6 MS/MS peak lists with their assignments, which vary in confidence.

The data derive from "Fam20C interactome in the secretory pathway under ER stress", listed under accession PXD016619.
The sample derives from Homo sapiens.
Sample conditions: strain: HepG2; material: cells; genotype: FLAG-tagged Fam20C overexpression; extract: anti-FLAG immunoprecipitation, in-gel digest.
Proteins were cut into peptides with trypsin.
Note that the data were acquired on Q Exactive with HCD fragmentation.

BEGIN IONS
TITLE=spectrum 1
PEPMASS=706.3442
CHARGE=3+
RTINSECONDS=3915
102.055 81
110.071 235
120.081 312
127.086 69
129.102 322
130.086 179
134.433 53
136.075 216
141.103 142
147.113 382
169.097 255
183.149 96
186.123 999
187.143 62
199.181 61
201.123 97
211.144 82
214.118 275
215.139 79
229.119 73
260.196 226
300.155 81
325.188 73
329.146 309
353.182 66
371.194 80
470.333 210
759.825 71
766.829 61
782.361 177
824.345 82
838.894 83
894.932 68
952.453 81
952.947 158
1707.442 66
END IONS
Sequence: NVDLLSDMVQEHDEPILK with a sodium ion in place of a proton (+21.982 Da) (unlocalised)
Reliability: tentative
Interpreted peaks: 102.055 = imm. E; 110.071 = imm. H; 129.102 = y1-H2O; 130.086 = y1-NH3; 147.113 = y1; 183.149 = int PI-CO; 186.123 = a2; 187.143 = y3++; 201.123 = int LS; 211.144 = int PI; 214.118 = b2; 229.119 = int DL; 260.196 = y2; 329.146 = b3; 470.333 = y4; 759.825 = b13++; 824.345 = b14++; 894.932 = y15++; 952.453 = y16++; 952.947 = y16++ M+1

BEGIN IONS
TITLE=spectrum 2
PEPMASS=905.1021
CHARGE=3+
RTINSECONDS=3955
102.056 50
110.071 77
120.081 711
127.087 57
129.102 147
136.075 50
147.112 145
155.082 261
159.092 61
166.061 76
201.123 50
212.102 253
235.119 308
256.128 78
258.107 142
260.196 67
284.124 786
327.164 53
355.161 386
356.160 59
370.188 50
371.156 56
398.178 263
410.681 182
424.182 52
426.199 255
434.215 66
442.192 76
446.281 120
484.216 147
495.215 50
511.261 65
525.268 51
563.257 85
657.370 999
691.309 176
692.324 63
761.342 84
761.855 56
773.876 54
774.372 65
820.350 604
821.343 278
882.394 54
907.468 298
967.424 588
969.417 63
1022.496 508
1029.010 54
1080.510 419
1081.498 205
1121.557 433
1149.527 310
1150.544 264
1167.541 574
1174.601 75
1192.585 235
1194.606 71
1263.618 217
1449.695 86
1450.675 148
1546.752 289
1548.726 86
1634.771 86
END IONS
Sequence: PHAGAEGAEFLSPGEAAVDSYPNWLK
Reliability: firm
Elemental formula: C123H177N31O39
Monoisotopic mass: 2712.2820 Da
Precursor mass error: +0.9 ppm
Cleavages seen: 18 of 25
Protein: Extracellular serine/threonine protein kinase FAM20C (FAM20C, Q8IXL6)
Taxon: Homo sapiens
Specificity: one end was not made by the enzyme
Interpreted peaks: 102.056 = imm. E; 110.071 = imm. H; 120.081 = imm. F; 127.087 = int PG-CO; 129.102 = y1-H2O; 136.075 = imm. Y; 147.112 = y1; 155.082 = int PG; 159.092 = imm. W; 201.123 = int LS; 212.102 = int PN; 235.119 = b2; 258.107 = int GAE; 260.196 = y2; 284.124 = int PGE; 355.161 = int PGEA; 371.156 = int SPGE; 398.178 = int PNW; 410.681 = b9++; 426.199 = int PGEAA; 434.215 = b5; 446.281 = y3; 484.216 = b10++; 511.261 = int PNWL; 525.268 = int PGEAAV; 563.257 = b6; 657.370 = y5; 691.309 = b8; 761.342 = b16++; 773.876 = y14++; 774.372 = y14++ M+1; 820.350 = b9; 907.468 = y7; 967.424 = b10; 1022.496 = y8; 1080.510 = b11; 1121.557 = y9; 1149.527 = b12-H2O; 1167.541 = b12; 1174.601 = y10-H2O; 1192.585 = y10; 1263.618 = y11; 1449.695 = y13; 1450.675 = b15; 1546.752 = y14

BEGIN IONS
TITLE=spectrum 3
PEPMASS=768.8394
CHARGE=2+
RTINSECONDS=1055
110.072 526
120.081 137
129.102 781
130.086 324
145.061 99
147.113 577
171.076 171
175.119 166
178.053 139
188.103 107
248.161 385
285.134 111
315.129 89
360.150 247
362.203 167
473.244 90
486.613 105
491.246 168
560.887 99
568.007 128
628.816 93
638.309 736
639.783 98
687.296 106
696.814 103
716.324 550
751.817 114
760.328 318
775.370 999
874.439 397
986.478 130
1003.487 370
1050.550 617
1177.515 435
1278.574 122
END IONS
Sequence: GSNTC(pam)EVHFENTK
Reliability: good
Elemental formula: C63H97N19O24S
Monoisotopic mass: 1535.6675 Da
Precursor mass error: -2.1 ppm
Cleavages seen: 11 of 12
Protein: Complex I assembly factor ACAD9, mitochondrial (ACAD9, Q9H845)
Taxon: Homo sapiens
Interpreted peaks: 110.072 = imm. H; 120.081 = imm. F; 129.102 = y1-H2O; 130.086 = y1-NH3; 145.061 = b2; 147.113 = y1; 248.161 = y2; 285.134 = int HF; 360.150 = b4; 362.203 = y3; 491.246 = y4; 638.309 = y5; 696.814 = y11++; 760.328 = parent-NH3++; 775.370 = y6; 874.439 = y7; 1003.487 = y8; 1278.574 = y10

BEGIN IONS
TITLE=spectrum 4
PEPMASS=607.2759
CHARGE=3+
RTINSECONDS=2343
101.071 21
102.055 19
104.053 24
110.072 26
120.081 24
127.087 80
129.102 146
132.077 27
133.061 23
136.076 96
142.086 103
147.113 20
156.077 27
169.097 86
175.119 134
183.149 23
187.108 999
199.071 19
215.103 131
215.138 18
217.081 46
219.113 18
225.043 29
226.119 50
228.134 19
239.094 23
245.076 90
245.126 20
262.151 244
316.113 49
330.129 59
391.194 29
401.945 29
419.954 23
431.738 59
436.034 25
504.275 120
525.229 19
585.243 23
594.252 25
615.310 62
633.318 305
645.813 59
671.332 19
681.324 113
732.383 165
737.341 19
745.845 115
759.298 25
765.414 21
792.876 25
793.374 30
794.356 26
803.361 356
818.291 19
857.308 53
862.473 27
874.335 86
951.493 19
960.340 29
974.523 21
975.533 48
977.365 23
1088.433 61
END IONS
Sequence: unassigned

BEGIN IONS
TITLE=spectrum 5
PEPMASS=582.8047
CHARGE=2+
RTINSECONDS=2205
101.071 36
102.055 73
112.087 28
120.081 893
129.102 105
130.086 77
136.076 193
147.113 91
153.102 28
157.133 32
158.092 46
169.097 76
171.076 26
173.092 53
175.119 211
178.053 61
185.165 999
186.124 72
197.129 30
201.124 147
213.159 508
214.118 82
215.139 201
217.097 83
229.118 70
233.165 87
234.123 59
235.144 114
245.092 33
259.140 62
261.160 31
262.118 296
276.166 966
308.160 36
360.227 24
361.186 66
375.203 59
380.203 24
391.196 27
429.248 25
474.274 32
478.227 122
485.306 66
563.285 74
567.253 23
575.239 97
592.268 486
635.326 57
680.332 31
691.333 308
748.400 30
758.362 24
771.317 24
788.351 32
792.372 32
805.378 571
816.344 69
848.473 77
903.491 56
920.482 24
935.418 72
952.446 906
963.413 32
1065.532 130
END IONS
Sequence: VLFNVNSDTR
Reliability: firm
Elemental formula: C50H81N15O17
Monoisotopic mass: 1163.5935 Da
Precursor mass error: +1.2 ppm
Cleavages seen: 9 of 9
Protein: Extracellular serine/threonine protein kinase FAM20C (FAM20C, Q8IXL6)
Taxon: Homo sapiens
Specificity: one end was not made by the enzyme
Interpreted peaks: 112.087 = imm. R-NH3; 120.081 = imm. F; 158.092 = y1-NH3; 175.119 = y1; 185.165 = a2; 186.124 = int NV-CO; 213.159 = b2; 214.118 = int NV; 233.165 = int LF-CO; 234.123 = int FN-CO; 259.140 = y2-NH3; 261.160 = int LF; 262.118 = int FN; 276.166 = y2; 360.227 = b3; 361.186 = int FNV; 375.203 = int LFN; 391.196 = y3; 474.274 = b4; 478.227 = y4; 575.239 = y5-NH3; 592.268 = y5; 691.333 = y6; 788.351 = y7-NH3; 805.378 = y7; 935.418 = y8-NH3; 952.446 = y8; 1065.532 = y9

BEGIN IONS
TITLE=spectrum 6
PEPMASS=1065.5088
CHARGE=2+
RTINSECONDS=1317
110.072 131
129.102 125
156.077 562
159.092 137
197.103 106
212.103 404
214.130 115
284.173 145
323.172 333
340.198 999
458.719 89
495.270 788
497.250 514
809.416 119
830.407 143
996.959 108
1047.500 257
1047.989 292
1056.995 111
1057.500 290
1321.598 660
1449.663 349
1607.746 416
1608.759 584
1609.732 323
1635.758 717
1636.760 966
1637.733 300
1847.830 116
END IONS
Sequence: GRPGEPPAASSAAGDAGWPNKH
Reliability: good
Elemental formula: C91H136N30O30
Monoisotopic mass: 2129.0039 Da
Precursor mass error: -0.4 ppm
Cleavages seen: 7 of 21
Protein: Extracellular serine/threonine protein kinase FAM20C (FAM20C, Q8IXL6)
Taxon: Homo sapiens
Specificity: one end was not made by the enzyme
Interpreted peaks: 110.072 = imm. H; 156.077 = y1; 159.092 = imm. W; 197.103 = b2-NH3; 212.103 = int PN; 214.130 = b2; 284.173 = y2; 340.198 = int PNK; 495.270 = y4; 497.250 = b5; 809.416 = y7; 1056.995 = parent-NH3++; 1449.663 = b17; 1635.758 = b18; 1636.760 = b18 M+1